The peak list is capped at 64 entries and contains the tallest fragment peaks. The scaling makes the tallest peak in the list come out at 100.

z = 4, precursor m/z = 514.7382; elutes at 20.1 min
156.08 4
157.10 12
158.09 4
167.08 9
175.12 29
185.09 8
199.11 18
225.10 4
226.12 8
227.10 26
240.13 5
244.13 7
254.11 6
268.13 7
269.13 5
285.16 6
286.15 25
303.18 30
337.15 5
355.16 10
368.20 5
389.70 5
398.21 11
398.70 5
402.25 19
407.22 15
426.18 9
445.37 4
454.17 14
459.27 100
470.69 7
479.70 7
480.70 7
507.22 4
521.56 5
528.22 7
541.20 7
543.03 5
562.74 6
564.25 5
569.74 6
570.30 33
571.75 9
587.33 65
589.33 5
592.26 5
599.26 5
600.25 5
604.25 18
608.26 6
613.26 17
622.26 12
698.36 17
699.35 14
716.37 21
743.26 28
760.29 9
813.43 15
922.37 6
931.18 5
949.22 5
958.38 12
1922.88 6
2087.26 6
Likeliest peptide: [Carbamidomethyl]-GSDHSSDKSPSTPEQGVQR (prob. 0.75)
Interpreted peaks:
- 175.12: y1 +R
- 303.18: y2 +Q
- 402.25: y3 +V
- 459.27: y4 +G
- 587.33: y5 +Q
- 716.37: y6 +E
- 813.43: y7 +P
- 407.22: y7++
- 454.17: b4
- 541.20: b5 +S
- 743.26: b7 +SD
- 958.38: b9 +KS
- 479.70: b9++
- 528.22: b10++ +P
- 571.75: b11++ +S
- 622.26: b12++ +T
- 158.09: y1-NH3
- 286.15: y2-NH3
- 570.30: y5-NH3
- 698.36: y6-H2O
- 699.35: y6-NH3
- 398.21: y7-H2O++
- 398.70: y7-NH3++
- 470.69: b9-H2O++
- 562.74: b11-H2O++
- 613.26: b12-H2O++
- 426.18: a4
- 157.10: int(GV)
- 167.08: int(SP-H2O)
- 185.09: int(SP)
- 199.11: int(TP)
- 225.10: int(HS)
- 227.10: int(PE)
- 244.13: int(DK)
- 337.15: int(PEQ-H2O)
- 355.16: int(PEQ)

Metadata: organism=Mus musculus. Experimental condition: strain: C57BL/6; material: testis extract; genotype: Mael knockout; time: 3 months of age; treatment: anti-ORF1p immunoprecipitation; extract: 300 mM KCl wash; rnase treatment: none. enzyme=trypsin. Which instrument and fragmentation? Q Exactive and HCD.